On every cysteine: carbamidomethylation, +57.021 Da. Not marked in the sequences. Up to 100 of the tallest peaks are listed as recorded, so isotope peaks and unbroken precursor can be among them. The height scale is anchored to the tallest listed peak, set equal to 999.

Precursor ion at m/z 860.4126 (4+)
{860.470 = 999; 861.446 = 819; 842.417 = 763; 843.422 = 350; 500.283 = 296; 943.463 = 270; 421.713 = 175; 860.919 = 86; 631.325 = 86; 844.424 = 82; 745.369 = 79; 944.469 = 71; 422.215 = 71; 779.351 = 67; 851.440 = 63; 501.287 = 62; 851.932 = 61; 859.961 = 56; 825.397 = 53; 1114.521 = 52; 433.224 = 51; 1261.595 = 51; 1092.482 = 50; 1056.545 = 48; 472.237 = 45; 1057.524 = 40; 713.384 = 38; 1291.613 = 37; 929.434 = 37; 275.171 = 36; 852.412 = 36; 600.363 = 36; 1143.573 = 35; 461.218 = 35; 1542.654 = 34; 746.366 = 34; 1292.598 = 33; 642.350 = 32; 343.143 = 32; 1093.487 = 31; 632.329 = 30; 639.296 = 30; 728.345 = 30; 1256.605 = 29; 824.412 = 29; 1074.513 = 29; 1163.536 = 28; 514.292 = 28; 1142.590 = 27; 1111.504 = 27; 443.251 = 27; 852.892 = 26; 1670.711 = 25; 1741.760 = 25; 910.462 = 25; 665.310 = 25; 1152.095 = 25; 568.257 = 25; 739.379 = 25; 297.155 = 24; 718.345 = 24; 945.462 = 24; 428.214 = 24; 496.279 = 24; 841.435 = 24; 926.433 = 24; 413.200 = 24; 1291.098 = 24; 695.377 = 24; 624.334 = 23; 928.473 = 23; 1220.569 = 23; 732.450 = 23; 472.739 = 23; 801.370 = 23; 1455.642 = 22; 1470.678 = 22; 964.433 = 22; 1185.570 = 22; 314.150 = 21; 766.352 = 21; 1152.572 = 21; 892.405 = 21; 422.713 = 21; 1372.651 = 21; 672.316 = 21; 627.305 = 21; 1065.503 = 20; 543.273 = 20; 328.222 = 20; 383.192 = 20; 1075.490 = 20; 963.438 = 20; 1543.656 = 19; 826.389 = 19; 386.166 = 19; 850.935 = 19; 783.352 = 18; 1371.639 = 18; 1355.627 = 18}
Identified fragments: 275.171 y3+ +AGK, 500.283 y5+ +PQ, 631.325 y6+ +M, 745.369 y7+ +N, 842.417 y8+ +P, 421.713 y8++, 943.463 y9+ +T, 472.237 y9++, 1056.545 y10+ +L, 1185.570 y11+ +E, 1256.605 y12+ +A, 1371.639 y13+ +D, 1074.513 y19++, 1075.490 y29+++, 328.222 b3+ +TIL, 443.251 b4+ +D, 514.292 b5+ +A, 642.350 b6+ +Q, 713.384 b7+ +A, 841.435 b8+ +Q, 928.473 b9+ +S, 1220.569 b11+ +YE, 728.345 y7-NH3+, 825.397 y8-NH3+, 413.200 y8-NH3++, 926.433 y9-NH3+, 1065.503 y19-H2O++, 496.279 b5-H2O+, 624.334 b6-H2O+, 695.377 b7-H2O+, 824.412 b8-NH3+, 910.462 b9-H2O+, 297.155 internal PQA, 343.143 internal PNM, 386.166 internal DAQA, 428.214 internal LDAQ, 568.257 internal PNMPQ, 639.296 internal PNMPQA, 422.215 y8++ isotope, 422.713 y8++ 2nd isotope, 472.739 y9++ isotope, 501.287 y5+ isotope, 632.329 y6+ isotope, 746.366 y7+ isotope, 843.422 y8+ isotope, 844.424 y8+ 2nd isotope, 944.469 y9+ isotope, 1372.651 y13+ isotope
Candidate: TILDAQAQSYEAYQEEKVDAELTPNMPQAGK, high, 99%
Modified residues: none; Elemental formula: C148H232N38O54S; Backbone bonds with an ion: 20 of 30; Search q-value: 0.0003; Source protein: Peptidase, M16 family (PBR_0432, D8DUF2); Taxon: Segatella baroniae; Neutral mass: 3437.621 Da; Order not shown by the fragments: T1-I2, Y10-E11, Y13-V18, P27-Q28, A29-K31

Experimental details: Species: Segatella baroniae B14. Sample details: strain: B14; material: cells; medium: M2-B. Protease for the digest: trypsin. Instrument used: Q Exactive HF. Fragmentation used: HCD.